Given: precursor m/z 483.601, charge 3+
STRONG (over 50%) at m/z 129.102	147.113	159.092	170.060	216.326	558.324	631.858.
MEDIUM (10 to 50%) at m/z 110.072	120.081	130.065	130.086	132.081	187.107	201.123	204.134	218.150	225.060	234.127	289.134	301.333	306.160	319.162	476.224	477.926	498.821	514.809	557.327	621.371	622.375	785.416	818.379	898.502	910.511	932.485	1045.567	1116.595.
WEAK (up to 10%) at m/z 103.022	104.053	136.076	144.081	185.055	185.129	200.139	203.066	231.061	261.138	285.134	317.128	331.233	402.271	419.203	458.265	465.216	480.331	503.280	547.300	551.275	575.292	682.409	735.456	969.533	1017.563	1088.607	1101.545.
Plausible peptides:
1) WFSLEREVALAK [99%]
Elemental formula: C68H105N17O18
Protein match: Receptor-type tyrosine-protein phosphatase N2 (Ptprn2, P80560)
Location: 137-148
Protein's organism: Mus musculus
Order not shown by the fragments: E5-V8
Matched peaks:
  159.092 immonium W
  129.102 y1-18
  147.113 y1
  631.858 y11(2+)
  558.324 y10(2+)
  218.150 y2
  130.086 y1-17
  120.081 immonium F
  898.502 y8-17
  477.926 prec-17(3+)
  306.160 a2
  201.123 y2-17
  514.809 y9(2+)
  1101.545 b9-17
  200.139 y2-18
  331.233 y3
  458.265 y8(2+)
  402.271 y4
  551.275 b9-17(2+)

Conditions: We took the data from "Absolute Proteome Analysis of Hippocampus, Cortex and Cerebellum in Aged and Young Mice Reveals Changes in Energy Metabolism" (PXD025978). The sample analysed here came from Mus musculus. Recorded for this sample: strain: C57BL/10J; extract: SDS lysate, MED FASP LysC and trypsin digest. The peptides result from digestion with trypsin. Which instrument and fragmentation? Q Exactive HF and HCD.